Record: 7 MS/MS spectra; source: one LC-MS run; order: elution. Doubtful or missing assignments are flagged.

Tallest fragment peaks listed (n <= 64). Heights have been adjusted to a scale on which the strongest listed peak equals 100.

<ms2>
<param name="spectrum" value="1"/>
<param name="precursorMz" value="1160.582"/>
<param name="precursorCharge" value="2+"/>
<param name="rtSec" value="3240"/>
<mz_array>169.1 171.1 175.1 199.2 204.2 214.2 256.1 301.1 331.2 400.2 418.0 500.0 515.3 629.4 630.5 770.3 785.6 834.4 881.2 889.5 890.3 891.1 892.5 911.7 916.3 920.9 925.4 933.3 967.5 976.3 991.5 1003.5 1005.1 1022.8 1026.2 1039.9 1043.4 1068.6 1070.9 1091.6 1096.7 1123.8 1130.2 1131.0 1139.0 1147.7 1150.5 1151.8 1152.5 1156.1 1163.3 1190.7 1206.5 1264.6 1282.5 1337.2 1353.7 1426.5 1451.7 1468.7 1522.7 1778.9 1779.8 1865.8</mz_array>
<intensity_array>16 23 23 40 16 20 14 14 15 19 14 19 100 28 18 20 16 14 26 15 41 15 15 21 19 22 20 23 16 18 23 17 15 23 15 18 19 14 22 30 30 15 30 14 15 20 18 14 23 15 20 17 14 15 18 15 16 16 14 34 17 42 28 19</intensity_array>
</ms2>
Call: VVVNSPANADYQER(+0.98)FNPSALK
Reliability: toss-up, 50%
Not ruled out: VVVNSPANADYQ(+0.98)ERFNPSALK (long shot, 20%); VVVNSPANADYQERFN(+0.98)PSALK (long shot, 15%)
Positional isomers that this scan does not fully resolve.
Protein match: Isoform 2 of LIM domain-binding protein 3 (LDB3, O75112-2)
Location: 108-128
Taxon: Homo sapiens
Marked peaks for the leading candidate: 171.1 [a2], 199.2 [b2], 331.2 [y3], 515.3 [y5], 629.4 [y6], 770.3 [y13²⁺], 834.4 [b9-H2O], 911.7 [y16²⁺], 967.5 [b10], 1151.8 [p-H2O²⁺], 1190.7 [y10], 1353.7 [y11], 1451.7 [y12-NH3], 1468.7 [y12], 1522.7 [y13-NH3]

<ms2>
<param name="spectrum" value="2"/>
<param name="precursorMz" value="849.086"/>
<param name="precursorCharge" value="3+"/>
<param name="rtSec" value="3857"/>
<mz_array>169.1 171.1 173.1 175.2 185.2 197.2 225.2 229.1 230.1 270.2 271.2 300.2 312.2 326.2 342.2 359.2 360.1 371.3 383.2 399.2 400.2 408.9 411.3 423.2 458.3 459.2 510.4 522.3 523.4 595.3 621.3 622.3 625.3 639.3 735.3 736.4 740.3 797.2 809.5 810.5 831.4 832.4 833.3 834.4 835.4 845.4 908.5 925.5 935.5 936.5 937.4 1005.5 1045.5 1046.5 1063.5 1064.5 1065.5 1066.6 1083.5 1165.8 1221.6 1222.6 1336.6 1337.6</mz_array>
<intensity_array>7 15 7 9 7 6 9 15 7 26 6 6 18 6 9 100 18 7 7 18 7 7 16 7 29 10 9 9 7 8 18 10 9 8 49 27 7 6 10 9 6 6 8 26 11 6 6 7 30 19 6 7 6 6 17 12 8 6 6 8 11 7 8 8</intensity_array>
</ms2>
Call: GLVEPVDVVDN(+0.98)ADGTQTVNYVPSR
Reliability: toss-up, 50%
Not ruled out: GLVEPVDVVDNADGTQ(+0.98)TVNYVPSR (long shot, 30%); GLVEPVDVVDNADGTQTVN(+0.98)YVPSR (long shot, 5%)
Positional isomers that this scan does not fully resolve.
Protein match: Filamin-A (FLNA, P21333)
Location: 1492-1515
Taxon: Homo sapiens
Marked peaks for the leading candidate: 171.1 [b2], 175.2 [y1], 270.2 [b3], 342.2 [y3-NH3], 359.2 [y3], 360.1 [y3 iso1], 371.3 [a4], 399.2 [b4], 400.2 [b4 iso1], 458.3 [y4], 459.2 [y4 iso1], 595.3 [b6], 621.3 [y5], 622.3 [y5 iso1], 735.3 [y6], 736.4 [y6 iso1], 809.5 [b8], 834.4 [y7], 835.4 [y7 iso1], 908.5 [b9], 935.5 [y8], 936.5 [y8 iso1], 1005.5 [b10-H2O], 1045.5 [y9-H2O], 1046.5 [y9-NH3], 1063.5 [y9], 1064.5 [y9 iso1], 1221.6 [y11], 1222.6 [y11 iso1], 1336.6 [y12]

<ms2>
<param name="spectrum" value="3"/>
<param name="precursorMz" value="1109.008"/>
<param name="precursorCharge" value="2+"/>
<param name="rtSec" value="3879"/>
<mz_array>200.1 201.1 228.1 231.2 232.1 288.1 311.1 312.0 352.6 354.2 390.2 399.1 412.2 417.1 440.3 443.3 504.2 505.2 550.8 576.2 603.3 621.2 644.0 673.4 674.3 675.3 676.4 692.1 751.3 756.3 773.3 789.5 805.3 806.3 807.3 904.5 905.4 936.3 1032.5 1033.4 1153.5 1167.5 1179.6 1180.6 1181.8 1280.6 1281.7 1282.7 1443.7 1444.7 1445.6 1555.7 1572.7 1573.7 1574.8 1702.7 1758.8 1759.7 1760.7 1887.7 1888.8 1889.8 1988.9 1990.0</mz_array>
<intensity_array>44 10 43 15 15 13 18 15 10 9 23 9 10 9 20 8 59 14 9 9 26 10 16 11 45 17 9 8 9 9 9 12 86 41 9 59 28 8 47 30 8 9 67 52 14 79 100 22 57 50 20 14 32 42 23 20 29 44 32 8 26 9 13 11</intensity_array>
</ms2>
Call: NLTEGEEYTFQ(+0.98)VMAVNSAGR
Reliability: likely, 80%
Not ruled out: NLTEGEEYTFQVMAVNSAGR isolated at M+1 (long shot, 5%)
The 1 Da shift has two readings: isotope or deamidation.
Protein match: Titin (TTN, Q8WZ42)
Location: 21953-21972
Taxon: Homo sapiens
Marked peaks for the leading candidate: 200.1 [a2], 228.1 [b2], 232.1 [y2], 311.1 [b3-H2O], 390.2 [y4], 440.3 [b4-H2O], 504.2 [y5], 505.2 [y5 iso1], 603.3 [y6], 674.3 [y7], 675.3 [y7 iso1], 756.3 [b7-NH3], 773.3 [b7], 805.3 [y8], 806.3 [y8 iso1], 904.5 [y9], 905.4 [y9 iso1], 936.3 [b8], 1033.4 [y10], 1167.5 [b10-NH3], 1180.6 [y11], 1181.8 [y11 iso1], 1281.7 [y12], 1282.7 [y12 iso1], 1444.7 [y13], 1445.6 [y13 iso1], 1555.7 [y14-H2O], 1573.7 [y14], 1574.8 [y14 iso1], 1702.7 [y15], 1759.7 [y16], 1760.7 [y16 iso1], 1888.8 [y17], 1889.8 [y17 iso1]

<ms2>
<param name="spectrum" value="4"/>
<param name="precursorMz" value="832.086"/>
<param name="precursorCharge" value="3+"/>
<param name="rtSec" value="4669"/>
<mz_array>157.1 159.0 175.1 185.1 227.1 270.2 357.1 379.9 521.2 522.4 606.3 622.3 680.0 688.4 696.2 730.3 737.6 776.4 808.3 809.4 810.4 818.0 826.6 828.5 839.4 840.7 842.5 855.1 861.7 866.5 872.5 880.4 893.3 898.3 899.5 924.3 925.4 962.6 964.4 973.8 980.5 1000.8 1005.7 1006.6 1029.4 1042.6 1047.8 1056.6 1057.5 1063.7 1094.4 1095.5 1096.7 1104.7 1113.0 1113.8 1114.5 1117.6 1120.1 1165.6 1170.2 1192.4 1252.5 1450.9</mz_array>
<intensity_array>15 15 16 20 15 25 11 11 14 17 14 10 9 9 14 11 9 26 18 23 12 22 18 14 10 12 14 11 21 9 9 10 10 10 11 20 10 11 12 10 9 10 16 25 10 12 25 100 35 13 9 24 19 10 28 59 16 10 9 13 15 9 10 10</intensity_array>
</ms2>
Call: GVILTSDRPGVFSAGLDLTEMCGR
Reliability: near certain, 99%
Chemical formula: C106H176N30O35S2
Matched intensity: 37%
Backbone bonds with an ion: 13 of 23
Protein match: Enoyl-CoA delta isomerase 1, mitochondrial (ECI1, P42126)
Location: 93-116
Taxon: Homo sapiens
Marked peaks: 157.1 [b2], 175.1 [y1], 270.2 [b3], 622.3 [b12²⁺], 696.2 [y6], 809.4 [y7], 810.4 [y7 iso1], 818.0 [y16-H2O²⁺], 842.5 [b8], 924.3 [y8], 925.4 [y8 iso1], 962.6 [y18²⁺], 1056.6 [y20²⁺], 1094.4 [y10], 1095.5 [b11], 1096.7 [b11 iso1], 1113.0 [y21²⁺], 1165.6 [y11], 1252.5 [y12]

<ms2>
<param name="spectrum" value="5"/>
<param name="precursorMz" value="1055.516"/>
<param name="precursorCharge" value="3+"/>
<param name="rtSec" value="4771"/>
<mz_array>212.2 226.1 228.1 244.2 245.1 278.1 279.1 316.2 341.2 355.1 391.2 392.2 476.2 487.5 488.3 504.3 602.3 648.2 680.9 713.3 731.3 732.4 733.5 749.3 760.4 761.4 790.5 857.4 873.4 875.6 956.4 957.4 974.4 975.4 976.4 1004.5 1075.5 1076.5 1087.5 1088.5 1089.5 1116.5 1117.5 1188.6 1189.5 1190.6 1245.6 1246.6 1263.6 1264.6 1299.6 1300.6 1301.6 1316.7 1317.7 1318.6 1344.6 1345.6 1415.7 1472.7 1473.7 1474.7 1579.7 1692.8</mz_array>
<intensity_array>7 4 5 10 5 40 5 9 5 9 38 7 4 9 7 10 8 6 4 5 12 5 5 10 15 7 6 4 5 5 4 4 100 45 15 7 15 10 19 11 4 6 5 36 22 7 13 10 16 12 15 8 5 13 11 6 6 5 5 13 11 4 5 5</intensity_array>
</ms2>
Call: unidentified

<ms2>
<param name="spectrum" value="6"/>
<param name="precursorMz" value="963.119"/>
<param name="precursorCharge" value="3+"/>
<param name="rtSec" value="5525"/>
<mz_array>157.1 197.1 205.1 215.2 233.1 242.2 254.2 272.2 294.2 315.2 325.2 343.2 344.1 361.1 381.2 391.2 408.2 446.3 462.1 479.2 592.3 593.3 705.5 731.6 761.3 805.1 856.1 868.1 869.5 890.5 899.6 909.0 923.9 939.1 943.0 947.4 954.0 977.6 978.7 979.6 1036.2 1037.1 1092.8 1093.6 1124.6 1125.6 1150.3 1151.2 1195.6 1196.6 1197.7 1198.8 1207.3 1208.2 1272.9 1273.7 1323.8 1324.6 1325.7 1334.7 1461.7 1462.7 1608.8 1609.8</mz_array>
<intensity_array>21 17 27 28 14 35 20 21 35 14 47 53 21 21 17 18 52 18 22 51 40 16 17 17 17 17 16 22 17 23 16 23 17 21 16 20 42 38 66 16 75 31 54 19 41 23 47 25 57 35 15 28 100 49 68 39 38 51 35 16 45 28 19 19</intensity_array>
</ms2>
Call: AGLTMN(+0.98)DIDAFEFHEAFSGQILANFK
Reliability: likely, 65%
Not ruled out: AGLTMNDIDAFEFHEAFSGQILANFK isolated at M+1 (long shot, 20%)
Protein match: Trifunctional enzyme subunit beta, mitochondrial (HADHB, P55084)
Location: 366-391
Taxon: Homo sapiens
Marked peaks for the leading candidate: 205.1 [y3²⁺], 242.2 [b3], 294.2 [y2], 315.2 [a4], 325.2 [b4-H2O], 343.2 [b4], 391.2 [y3-NH3], 408.2 [y3], 462.1 [y4-NH3], 479.2 [y4], 592.3 [y5], 593.3 [y5 iso1], 705.5 [y6], 731.6 [y13²⁺], 805.1 [y14²⁺], 869.5 [y15²⁺], 890.5 [y8], 943.0 [y16²⁺], 977.6 [y9], 978.7 [y17²⁺], 1036.2 [y18²⁺], 1092.8 [y19²⁺], 1124.6 [y10], 1125.6 [y10 iso1], 1150.3 [y20²⁺], 1195.6 [y11], 1196.6 [y11 iso1], 1198.8 [y21-H2O²⁺], 1207.3 [y21²⁺], 1272.9 [y22²⁺], 1323.8 [y23²⁺], 1324.6 [y12], 1325.7 [y12 iso1], 1461.7 [y13], 1462.7 [y13 iso1], 1608.8 [y14], 1609.8 [y14 iso1]

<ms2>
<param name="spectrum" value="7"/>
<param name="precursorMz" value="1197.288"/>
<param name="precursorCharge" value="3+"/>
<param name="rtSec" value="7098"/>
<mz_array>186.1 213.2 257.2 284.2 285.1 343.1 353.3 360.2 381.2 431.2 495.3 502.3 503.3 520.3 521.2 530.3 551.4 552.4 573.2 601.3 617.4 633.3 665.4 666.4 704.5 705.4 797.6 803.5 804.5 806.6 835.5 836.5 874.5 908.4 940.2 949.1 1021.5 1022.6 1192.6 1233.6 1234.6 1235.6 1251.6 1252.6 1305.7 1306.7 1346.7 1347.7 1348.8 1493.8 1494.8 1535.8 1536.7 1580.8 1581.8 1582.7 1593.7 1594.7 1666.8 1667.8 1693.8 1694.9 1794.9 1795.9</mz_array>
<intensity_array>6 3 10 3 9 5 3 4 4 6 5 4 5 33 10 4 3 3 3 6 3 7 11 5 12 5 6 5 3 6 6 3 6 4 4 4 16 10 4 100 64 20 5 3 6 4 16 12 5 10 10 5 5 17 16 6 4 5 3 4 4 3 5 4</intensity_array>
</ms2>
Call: GGAVPIGIGIGNADITEMQ(+0.98)TISFIPDFAVAIPTFR
Reliability: likely, 65%
Not ruled out: GGAVPIGIGIGN(+0.98)ADITEMQTISFIPDFAVAIPTFR (long shot, 15%)
Positional isomers that this scan does not fully resolve.
Marked peaks for the leading candidate: 186.1 [b3], 257.2 [a4], 285.1 [b4], 495.3 [b6], 502.3 [y4-H2O], 503.3 [y4-NH3], 520.3 [y4], 521.2 [y4 iso1], 617.4 [y11²⁺], 633.3 [y5], 665.4 [b8], 666.4 [b8 iso1], 704.5 [y6], 705.4 [y6 iso1], 803.5 [y7], 804.5 [y7 iso1], 835.5 [b10], 836.5 [b10 iso1], 949.1 [b20²⁺], 1021.5 [y9], 1022.6 [y9 iso1], 1192.6 [b14], 1233.6 [y11], 1234.6 [y11 iso1], 1305.7 [b15], 1306.7 [b15 iso1], 1346.7 [y12], 1347.7 [y12 iso1], 1493.8 [y13], 1494.8 [y13 iso1], 1535.8 [b17], 1536.7 [b17 iso1], 1580.8 [y14], 1581.8 [y14 iso1], 1666.8 [b18], 1667.8 [b18 iso1], 1794.9 [y16]

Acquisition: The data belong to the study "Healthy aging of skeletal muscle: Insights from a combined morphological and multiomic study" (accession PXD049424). Species of origin: Homo sapiens. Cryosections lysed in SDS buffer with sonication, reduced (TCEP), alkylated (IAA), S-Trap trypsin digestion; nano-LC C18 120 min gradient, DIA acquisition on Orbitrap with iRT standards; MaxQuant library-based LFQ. Conditions of this sample: material: skeletal muscle biopsy; clinical group: healthy (no neuromuscular disorder); extract: whole tissue protein lysate, tryptic digest. Proteins were digested with trypsin. The mass spectrometer used was Orbitrap Fusion Lumos, with HCD as the fragmentation method. Low-resolution MS/MS; allow 0.5 m/z on fragment masses.